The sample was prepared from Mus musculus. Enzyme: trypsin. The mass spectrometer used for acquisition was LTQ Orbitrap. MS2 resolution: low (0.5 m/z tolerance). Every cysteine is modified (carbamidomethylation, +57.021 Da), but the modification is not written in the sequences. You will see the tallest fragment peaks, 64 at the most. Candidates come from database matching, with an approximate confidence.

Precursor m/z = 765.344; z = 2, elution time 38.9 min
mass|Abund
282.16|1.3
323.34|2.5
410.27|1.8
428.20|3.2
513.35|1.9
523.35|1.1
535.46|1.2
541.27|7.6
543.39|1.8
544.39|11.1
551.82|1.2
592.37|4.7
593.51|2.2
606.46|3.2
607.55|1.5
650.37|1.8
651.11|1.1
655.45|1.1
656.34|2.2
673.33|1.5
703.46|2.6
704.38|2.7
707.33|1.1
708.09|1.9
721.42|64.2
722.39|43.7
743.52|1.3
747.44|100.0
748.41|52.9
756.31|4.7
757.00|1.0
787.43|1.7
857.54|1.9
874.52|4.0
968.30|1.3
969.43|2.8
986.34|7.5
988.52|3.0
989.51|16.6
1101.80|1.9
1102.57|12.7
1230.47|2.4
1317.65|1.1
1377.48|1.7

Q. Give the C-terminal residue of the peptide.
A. It is lysine (K).

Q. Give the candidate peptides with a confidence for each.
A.
1) DPSQIDSNEPYMK(+6) [0.99]

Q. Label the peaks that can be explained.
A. y4 = 544.39 | y5 = 673.33 | y7 = 874.52 | y8 = 989.51 | y9 = 1102.57 | b4 = 428.20 | b5 = 541.27 | b9 = 986.34 | b3-H2O = 282.16 | b9-NH3 = 969.43 | p-H2O^2 = 756.31

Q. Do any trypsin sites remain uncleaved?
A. No missed sites.

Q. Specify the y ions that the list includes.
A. y4, y5, y7, y8 and y9.

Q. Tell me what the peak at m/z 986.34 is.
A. Identity of m/z 986.34: b9 - the first 9 residues (DPSQIDSNE), charge 1+.